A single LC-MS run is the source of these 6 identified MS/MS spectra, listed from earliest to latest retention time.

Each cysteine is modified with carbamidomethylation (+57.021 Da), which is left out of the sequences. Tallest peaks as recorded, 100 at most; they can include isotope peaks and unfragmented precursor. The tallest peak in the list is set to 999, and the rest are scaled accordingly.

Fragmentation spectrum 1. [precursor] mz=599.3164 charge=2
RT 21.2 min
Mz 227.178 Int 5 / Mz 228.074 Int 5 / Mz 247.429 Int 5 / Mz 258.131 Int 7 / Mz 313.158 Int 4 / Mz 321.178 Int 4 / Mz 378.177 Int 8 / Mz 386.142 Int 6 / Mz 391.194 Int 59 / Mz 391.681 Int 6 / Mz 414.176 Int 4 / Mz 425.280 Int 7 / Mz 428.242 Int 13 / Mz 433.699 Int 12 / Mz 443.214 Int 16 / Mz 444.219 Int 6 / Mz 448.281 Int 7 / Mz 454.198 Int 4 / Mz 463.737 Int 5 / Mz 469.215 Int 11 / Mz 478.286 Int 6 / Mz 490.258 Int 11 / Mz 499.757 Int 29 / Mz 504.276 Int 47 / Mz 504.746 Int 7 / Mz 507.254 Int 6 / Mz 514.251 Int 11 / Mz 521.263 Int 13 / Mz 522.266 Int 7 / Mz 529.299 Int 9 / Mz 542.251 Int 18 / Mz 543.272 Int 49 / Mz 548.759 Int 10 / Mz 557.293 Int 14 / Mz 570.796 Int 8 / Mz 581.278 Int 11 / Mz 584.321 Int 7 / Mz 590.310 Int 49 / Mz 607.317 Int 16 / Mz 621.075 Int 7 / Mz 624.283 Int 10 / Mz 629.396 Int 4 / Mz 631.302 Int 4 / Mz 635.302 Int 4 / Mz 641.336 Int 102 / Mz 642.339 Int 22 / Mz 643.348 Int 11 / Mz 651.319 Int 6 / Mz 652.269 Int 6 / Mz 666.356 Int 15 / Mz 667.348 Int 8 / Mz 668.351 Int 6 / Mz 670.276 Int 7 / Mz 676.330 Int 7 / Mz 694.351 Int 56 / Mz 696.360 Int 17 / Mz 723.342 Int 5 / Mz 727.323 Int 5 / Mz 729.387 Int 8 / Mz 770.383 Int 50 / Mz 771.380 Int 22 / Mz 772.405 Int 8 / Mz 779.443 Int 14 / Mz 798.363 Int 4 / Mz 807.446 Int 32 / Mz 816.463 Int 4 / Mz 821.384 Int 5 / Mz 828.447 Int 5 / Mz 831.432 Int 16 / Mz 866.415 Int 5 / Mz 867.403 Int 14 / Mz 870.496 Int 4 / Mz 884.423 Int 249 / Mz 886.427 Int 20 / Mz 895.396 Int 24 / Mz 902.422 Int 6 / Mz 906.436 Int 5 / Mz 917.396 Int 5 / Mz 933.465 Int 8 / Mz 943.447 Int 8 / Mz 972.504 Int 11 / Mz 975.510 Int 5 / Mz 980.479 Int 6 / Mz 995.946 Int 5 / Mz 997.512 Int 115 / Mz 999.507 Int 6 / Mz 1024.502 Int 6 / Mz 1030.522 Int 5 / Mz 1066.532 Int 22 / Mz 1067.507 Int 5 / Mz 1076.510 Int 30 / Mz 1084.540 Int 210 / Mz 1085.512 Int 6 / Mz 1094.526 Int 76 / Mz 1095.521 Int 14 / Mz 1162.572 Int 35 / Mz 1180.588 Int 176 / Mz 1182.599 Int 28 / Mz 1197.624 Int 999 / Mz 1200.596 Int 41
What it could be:
1. LSINEHISER, high, 99%
Peak annotations: 321.178 = y5++ | 391.194 = y3+ | 490.258 = y8-H2O++ | 504.276 = y4+ | 529.299 = a5+ | 557.293 = b5+ | 590.310 = p-H2O++ | 641.336 = y5+ | 642.339 = y5+ isotope | 643.348 = y5+ 2nd isotope | 666.356 = a6+ | 694.351 = b6+ | 770.383 = y6+ | 771.380 = y6+ isotope | 779.443 = a7+ | 807.446 = b7+ | 866.415 = y7-H2O+ | 867.403 = y7-NH3+ | 884.423 = y7+ | 980.479 = y8-NH3+ | 997.512 = y8+ | 1066.532 = y9-H2O+ | 1067.507 = y9-NH3+ | 1084.540 = y9+ | 1197.624 = p+

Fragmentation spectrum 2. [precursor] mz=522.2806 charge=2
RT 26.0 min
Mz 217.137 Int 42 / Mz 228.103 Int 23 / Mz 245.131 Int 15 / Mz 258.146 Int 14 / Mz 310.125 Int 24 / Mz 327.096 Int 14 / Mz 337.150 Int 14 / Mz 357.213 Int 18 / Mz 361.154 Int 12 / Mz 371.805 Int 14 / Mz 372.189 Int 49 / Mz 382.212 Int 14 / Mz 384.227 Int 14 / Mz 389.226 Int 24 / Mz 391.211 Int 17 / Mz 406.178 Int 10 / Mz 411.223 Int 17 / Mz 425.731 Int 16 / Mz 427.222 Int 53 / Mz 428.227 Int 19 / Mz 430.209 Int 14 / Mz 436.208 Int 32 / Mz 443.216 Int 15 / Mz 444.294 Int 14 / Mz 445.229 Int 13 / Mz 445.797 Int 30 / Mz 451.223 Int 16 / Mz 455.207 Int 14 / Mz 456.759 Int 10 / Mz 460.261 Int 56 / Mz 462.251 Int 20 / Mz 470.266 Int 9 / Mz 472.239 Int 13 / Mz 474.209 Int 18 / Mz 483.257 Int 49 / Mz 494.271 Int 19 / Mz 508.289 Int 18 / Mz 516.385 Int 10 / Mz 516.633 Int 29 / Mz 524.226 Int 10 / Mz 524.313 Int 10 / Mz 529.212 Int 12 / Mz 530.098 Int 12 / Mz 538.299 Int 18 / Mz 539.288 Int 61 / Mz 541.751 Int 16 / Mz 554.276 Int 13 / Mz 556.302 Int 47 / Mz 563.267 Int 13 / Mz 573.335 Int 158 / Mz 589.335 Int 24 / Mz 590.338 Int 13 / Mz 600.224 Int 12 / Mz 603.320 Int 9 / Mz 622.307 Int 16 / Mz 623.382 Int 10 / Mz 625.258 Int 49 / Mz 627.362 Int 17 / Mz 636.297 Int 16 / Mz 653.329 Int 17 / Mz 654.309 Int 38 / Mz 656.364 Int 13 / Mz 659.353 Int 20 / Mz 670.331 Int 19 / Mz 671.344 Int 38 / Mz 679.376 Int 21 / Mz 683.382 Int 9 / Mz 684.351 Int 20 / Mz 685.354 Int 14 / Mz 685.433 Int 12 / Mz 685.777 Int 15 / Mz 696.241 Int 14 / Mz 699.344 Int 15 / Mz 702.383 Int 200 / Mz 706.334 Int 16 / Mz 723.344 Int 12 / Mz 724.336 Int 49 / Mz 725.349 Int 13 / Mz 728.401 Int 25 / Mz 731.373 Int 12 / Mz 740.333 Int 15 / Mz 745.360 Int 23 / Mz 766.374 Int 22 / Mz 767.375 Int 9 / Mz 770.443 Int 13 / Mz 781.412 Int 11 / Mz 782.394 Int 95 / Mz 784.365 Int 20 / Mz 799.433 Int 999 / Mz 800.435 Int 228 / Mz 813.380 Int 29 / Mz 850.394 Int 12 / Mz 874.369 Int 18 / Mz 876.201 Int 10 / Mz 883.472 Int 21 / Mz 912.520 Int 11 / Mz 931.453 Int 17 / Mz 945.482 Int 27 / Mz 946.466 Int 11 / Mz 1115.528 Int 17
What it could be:
1. MLPEIAQNK, high, 99%
Peak annotations: 217.137 = a2+ | 245.131 = b2+ | 372.189 = y3-NH3+ | 391.211 = y7-H2O++ | 411.223 = internal PEIA | 456.759 = y8++ | 460.261 = y4+ | 539.288 = internal PEIAQ | 556.302 = y5-NH3+ | 573.335 = y5+ | 653.329 = internal PEIAQN | 702.383 = y6+ | 766.374 = b7-NH3+ | 767.375 = b7-NH3+ isotope | 781.412 = y7-H2O+ | 782.394 = y7-NH3+ | 799.433 = y7+ | 800.435 = y7+ isotope | 912.520 = y8+

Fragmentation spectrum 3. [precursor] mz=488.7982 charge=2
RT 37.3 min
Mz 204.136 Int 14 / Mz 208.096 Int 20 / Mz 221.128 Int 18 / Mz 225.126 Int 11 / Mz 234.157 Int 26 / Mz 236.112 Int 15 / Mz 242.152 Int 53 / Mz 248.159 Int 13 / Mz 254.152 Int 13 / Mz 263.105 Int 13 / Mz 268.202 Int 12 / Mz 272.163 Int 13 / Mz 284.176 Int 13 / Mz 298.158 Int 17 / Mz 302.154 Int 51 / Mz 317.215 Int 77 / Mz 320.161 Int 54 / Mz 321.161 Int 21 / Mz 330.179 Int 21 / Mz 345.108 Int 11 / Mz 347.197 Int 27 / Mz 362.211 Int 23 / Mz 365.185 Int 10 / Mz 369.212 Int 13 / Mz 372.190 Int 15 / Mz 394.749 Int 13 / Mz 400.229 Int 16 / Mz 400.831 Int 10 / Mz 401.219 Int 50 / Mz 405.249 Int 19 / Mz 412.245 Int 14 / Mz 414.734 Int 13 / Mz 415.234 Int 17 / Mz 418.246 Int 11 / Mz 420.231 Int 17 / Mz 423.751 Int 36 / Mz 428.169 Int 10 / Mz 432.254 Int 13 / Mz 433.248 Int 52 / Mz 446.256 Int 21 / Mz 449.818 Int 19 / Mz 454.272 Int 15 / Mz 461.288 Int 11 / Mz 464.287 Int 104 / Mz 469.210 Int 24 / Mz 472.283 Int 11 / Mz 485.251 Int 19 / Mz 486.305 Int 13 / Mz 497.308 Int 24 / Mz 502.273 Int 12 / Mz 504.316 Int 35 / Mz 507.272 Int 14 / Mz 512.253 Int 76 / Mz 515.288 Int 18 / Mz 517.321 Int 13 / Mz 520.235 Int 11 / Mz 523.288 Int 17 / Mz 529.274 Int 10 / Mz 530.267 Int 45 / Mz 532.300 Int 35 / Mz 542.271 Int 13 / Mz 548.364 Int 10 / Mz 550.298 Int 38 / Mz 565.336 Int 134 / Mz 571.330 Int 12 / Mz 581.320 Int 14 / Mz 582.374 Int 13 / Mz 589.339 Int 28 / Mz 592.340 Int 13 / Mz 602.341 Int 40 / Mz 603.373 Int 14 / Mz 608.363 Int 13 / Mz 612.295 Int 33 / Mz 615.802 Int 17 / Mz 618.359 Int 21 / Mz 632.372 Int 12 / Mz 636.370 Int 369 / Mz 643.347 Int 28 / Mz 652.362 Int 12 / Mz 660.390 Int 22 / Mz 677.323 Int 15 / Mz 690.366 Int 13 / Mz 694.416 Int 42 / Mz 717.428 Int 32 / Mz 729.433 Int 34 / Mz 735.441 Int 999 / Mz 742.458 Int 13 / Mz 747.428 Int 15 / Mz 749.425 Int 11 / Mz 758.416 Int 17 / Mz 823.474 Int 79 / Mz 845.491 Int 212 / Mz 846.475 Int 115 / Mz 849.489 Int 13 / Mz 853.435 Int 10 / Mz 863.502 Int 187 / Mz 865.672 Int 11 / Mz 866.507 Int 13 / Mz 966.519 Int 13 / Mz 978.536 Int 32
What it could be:
1. IQVATFLGK, high, 99%
Peak annotations: 204.136 = y2+ | 225.126 = b2-NH3+ | 242.152 = b2+ | 254.152 = internal VAT-H2O | 272.163 = internal VAT | 317.215 = y3+ | 320.161 = internal ATF | 321.161 = internal ATF isotope | 362.211 = internal TFL | 432.254 = y8++ | 433.248 = internal ATFL | 464.287 = y4+ | 565.336 = y5+ | 618.359 = y6-H2O+ | 636.370 = y6+ | 643.347 = b6-NH3+ | 717.428 = y7-H2O+ | 735.441 = y7+ | 845.491 = y8-H2O+ | 846.475 = y8-NH3+ | 863.502 = y8+

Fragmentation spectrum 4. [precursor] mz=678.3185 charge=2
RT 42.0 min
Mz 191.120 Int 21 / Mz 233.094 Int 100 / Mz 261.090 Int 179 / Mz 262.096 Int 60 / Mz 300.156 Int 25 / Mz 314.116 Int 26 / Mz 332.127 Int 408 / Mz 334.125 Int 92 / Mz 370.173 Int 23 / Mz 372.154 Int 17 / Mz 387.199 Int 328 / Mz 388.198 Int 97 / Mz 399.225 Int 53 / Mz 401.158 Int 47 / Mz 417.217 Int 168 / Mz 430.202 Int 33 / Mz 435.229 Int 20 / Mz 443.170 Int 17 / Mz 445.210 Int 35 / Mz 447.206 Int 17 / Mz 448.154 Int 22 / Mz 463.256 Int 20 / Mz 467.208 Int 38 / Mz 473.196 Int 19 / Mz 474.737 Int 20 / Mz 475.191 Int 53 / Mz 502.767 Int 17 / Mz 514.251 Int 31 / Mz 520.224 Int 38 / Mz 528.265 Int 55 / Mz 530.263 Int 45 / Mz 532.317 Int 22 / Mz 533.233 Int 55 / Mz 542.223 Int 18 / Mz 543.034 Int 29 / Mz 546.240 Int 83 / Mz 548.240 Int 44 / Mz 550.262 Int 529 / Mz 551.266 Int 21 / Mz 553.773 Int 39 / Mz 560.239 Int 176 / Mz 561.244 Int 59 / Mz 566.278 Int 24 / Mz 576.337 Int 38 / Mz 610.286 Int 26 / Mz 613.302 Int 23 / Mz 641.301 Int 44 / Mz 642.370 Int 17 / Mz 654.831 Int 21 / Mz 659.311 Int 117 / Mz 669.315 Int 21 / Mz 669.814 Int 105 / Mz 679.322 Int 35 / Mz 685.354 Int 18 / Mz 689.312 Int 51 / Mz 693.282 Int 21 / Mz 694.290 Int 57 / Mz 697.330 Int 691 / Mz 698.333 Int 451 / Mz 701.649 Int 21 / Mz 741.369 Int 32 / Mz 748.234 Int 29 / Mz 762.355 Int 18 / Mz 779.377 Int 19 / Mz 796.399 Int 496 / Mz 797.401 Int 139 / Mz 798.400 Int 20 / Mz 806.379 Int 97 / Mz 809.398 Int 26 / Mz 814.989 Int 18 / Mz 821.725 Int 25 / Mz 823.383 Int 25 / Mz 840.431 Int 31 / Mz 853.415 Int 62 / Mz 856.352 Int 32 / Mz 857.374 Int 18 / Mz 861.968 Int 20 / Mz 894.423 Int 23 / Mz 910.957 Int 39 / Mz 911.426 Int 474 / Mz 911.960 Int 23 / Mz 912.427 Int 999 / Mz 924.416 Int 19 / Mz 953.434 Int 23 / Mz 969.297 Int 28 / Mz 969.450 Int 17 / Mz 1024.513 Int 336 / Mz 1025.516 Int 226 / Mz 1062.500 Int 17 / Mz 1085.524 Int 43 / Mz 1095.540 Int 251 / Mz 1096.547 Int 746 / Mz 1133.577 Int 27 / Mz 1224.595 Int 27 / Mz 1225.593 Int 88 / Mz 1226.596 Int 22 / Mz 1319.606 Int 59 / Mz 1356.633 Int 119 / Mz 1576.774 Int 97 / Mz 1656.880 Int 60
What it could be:
1. MEAIDVFYPDR, high, 99%
Peak annotations: 233.094 = a2+ | 261.090 = b2+ | 262.096 = b2+ isotope | 300.156 = internal AID | 314.116 = b3-H2O+ | 332.127 = b3+ | 370.173 = y3-NH3+ | 387.199 = y3+ | 399.225 = internal AIDV | 417.217 = a4+ | 445.210 = b4+ | 447.206 = y7-H2O++ | 533.233 = y4-NH3+ | 542.223 = b5-H2O+ | 550.262 = y4+ | 551.266 = y4+ isotope | 560.239 = b5+ | 561.244 = b5+ isotope | 641.301 = b6-H2O+ | 659.311 = b6+ | 669.315 = p-H2O++ | 697.330 = y5+ | 698.333 = y5+ isotope | 779.377 = y6-NH3+ | 796.399 = y6+ | 797.401 = y6+ isotope | 798.400 = y6+ 2nd isotope | 806.379 = b7+ | 911.426 = y7+ | 969.450 = b8+ | 1024.513 = y8+ | 1025.516 = y8+ isotope | 1095.540 = y9+ | 1224.595 = y10+

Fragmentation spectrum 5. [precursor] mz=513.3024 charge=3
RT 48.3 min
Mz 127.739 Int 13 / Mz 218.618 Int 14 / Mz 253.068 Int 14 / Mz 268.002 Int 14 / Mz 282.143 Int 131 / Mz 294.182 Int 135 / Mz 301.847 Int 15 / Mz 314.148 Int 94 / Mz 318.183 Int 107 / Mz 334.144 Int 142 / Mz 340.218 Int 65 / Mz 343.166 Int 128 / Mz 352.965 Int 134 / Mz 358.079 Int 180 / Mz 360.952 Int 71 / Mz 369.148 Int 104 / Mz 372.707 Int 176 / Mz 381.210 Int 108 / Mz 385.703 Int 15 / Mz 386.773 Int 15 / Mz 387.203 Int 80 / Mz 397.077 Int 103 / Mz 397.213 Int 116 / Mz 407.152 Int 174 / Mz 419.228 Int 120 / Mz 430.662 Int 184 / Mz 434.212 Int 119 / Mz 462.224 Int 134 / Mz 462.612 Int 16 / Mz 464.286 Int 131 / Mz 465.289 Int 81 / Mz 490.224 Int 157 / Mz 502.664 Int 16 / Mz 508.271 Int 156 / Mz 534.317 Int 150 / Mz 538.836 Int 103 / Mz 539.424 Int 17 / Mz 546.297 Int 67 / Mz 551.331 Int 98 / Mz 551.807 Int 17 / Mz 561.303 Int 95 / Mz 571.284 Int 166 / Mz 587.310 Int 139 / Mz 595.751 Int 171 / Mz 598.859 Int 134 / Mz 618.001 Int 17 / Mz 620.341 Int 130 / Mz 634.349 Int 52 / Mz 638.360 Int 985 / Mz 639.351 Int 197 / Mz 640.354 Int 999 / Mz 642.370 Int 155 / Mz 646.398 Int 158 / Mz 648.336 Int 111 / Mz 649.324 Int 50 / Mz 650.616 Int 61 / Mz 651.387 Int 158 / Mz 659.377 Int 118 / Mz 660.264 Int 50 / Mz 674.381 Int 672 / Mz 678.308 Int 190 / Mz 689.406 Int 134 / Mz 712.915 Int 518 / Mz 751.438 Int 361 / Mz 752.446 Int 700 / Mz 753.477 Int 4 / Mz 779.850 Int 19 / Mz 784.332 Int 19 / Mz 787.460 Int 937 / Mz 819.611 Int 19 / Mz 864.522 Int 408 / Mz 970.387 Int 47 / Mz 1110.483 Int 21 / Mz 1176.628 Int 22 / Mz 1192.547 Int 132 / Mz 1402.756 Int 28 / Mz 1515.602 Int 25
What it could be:
1. IKEGFVLLSSGLFK, fairly high, 90%
Peak annotations: 294.182 = y2+ | 318.183 = internal GLF | 464.286 = y4+ | 465.289 = y4+ isotope | 551.331 = y5+ | 620.341 = y6-H2O+ | 638.360 = y6+ | 640.354 = y12-NH3++ | 646.398 = a6+ | 674.381 = b6+ | 712.915 = y13++ | 751.438 = y7+ | 787.460 = b7+ | 864.522 = y8+

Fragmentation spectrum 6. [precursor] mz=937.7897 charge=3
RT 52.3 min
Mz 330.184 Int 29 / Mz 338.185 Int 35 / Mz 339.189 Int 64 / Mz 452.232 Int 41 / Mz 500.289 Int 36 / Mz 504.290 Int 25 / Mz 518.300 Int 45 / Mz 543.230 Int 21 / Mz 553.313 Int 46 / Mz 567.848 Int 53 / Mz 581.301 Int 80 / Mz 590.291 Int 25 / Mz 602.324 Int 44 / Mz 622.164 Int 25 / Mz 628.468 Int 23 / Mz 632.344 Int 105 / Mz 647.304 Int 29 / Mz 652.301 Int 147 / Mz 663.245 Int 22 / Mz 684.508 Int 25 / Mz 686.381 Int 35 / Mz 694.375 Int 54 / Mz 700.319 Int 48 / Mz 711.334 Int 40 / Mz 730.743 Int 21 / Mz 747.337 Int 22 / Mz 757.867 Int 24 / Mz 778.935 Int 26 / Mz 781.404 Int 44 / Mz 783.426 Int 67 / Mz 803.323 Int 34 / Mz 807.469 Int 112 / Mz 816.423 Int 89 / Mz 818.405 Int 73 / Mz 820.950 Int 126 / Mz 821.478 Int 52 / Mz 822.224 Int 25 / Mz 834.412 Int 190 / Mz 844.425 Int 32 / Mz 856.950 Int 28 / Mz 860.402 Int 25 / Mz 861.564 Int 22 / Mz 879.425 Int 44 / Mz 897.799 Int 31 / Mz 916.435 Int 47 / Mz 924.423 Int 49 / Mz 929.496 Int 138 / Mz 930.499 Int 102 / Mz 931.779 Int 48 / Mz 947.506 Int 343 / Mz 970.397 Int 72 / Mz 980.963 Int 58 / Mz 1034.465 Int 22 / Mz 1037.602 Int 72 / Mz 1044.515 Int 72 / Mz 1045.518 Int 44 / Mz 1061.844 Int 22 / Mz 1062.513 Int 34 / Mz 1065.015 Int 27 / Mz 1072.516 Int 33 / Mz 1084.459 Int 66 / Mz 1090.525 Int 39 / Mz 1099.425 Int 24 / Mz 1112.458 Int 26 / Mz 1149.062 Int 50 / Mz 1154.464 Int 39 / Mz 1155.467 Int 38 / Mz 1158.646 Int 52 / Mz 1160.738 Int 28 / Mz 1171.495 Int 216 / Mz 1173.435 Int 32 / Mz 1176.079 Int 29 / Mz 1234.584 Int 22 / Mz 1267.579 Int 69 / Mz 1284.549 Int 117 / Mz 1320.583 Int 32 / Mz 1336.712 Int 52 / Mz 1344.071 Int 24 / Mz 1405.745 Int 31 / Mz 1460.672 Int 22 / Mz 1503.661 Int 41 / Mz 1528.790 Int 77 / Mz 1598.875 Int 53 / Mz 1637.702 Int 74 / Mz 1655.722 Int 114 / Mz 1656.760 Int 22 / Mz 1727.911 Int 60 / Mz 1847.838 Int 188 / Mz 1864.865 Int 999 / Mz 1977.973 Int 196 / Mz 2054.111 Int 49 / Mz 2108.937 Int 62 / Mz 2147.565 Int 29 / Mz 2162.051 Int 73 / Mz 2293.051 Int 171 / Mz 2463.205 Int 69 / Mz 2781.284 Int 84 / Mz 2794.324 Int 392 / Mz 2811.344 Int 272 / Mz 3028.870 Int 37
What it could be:
1. FSIGINAMLPIQQNLSNGNM[Oxidation]EANYR, high, 99%
Peak annotations: 330.184 = b3-H2O+ | 338.185 = y2+ | 452.232 = y3+ | 500.289 = b5-H2O+ | 518.300 = b5+ | 632.344 = b6+ | 652.301 = y5+ | 816.423 = b8-H2O+ | 834.412 = b8+ | 924.423 = y16-NH3++ | 929.496 = b9-H2O+ | 930.499 = b9-H2O+ isotope | 931.779 = p-H2O+++ | 947.506 = b9+ | 970.397 = y8+ | 980.963 = y17-NH3++ | 1084.459 = y9+ | 1090.525 = y19++ | 1154.464 = y10-NH3+ | 1155.467 = y10-NH3+ isotope | 1171.495 = y10+ | 1284.549 = y11+ | 1637.702 = y14-NH3+ | 1727.911 = b16+ | 1847.838 = y16-NH3+ | 1864.865 = y16+ | 1977.973 = y17+ | 2162.051 = y19-H2O+

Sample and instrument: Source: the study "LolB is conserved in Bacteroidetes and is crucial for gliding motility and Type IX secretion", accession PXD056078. The sample under study is from Flavobacterium johnsoniae. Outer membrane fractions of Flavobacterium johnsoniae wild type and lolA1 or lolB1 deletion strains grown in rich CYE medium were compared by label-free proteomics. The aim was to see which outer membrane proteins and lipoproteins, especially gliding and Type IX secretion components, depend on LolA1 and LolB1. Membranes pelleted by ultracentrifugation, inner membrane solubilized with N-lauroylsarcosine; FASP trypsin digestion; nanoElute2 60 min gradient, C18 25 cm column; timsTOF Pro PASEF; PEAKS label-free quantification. The protease here was trypsin. Note that the instrument was timsTOF Pro.